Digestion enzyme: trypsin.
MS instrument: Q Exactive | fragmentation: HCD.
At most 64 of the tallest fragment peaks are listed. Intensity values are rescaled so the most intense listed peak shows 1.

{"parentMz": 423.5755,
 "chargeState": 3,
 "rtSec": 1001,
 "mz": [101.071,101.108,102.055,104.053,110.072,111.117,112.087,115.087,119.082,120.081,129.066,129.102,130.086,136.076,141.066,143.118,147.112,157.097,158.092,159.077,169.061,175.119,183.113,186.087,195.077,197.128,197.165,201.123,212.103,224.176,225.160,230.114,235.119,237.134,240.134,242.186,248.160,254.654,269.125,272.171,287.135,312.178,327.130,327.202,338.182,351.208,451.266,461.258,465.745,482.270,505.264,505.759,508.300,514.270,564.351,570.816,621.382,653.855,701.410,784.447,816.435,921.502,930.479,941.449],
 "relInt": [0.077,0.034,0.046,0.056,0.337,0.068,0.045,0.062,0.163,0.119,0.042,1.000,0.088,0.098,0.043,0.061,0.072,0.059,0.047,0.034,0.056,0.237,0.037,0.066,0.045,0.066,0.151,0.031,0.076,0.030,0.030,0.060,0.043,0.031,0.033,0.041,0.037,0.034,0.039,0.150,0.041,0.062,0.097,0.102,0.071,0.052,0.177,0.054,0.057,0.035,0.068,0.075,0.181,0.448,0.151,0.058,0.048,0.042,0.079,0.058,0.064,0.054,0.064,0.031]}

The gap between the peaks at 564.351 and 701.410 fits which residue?
The difference is 137.059, which corresponds to histidine (H), residue mass 137.059.

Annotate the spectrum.
175.119 is y1 | 338.182 is y2 | 451.266 is y3 | 564.351 is y4 | 701.410 is y5 | 351.208 is y5(2+) | 816.435 is y6 | 930.479 is y7 | 465.745 is y7(2+) | 514.270 is y8(2+) | 570.816 is y9(2+) | 242.186 is b2 | 158.092 is y1-17 | 505.264 is y8-18(2+) | 505.759 is y8-17(2+) | 224.176 is b2-18 | 225.160 is b2-17 | 101.108 is a1 | 327.130 is int PND | 110.072 is immonium H | 112.087 is immonium R-17 | 136.076 is immonium Y

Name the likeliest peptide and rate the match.
KLPNDHLIYR
Assignment confidence: 0.99